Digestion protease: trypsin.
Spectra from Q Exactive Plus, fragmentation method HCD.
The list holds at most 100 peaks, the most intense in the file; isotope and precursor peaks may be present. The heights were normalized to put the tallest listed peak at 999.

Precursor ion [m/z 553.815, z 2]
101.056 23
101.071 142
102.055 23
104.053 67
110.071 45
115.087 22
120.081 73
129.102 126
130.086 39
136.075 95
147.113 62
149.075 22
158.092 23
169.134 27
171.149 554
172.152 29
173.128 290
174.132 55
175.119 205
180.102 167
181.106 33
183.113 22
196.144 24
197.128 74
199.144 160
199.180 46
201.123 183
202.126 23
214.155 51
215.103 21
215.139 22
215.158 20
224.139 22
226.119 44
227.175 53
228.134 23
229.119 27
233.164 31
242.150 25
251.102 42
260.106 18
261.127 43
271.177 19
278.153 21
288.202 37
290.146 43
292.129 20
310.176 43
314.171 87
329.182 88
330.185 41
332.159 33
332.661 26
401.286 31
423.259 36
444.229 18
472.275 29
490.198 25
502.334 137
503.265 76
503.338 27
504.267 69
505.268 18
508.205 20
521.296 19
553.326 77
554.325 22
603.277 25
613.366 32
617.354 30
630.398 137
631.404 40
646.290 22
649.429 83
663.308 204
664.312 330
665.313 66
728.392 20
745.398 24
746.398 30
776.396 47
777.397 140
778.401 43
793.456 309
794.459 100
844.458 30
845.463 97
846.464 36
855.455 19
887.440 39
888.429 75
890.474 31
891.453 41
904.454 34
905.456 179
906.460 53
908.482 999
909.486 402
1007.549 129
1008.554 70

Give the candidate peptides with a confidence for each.
VVDYQTLIR [firm, 99%]

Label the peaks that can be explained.
y7 (908.482), a2 (171.149), y7+i (909.486), y6 (793.456), y1 (175.119), b2 (199.144), Q immonium (101.071), y4 (502.334), y5 (630.398), y8 (1007.549), y6+i (794.459), Y immonium (136.075), b3 (314.171), internal TL-H2O (197.128), y8+i (1008.554), internal LI (227.175), internal LI-CO (199.180), y7-NH3 (891.453), y5+i (631.404), y2 (288.202), y5-NH3 (613.366), y3 (401.286), y7-H2O (890.474), a2+i (172.152), y4+i (503.338), y1-NH3 (158.092), internal TL (215.139), internal VD (215.103), internal YQ (292.129), internal DYQT (508.205), y2-NH3 (271.177)

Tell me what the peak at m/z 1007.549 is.
m/z: 1007.549 | Ion: y8 | Description: the last 8 residues (VDYQTLIR), charge 1+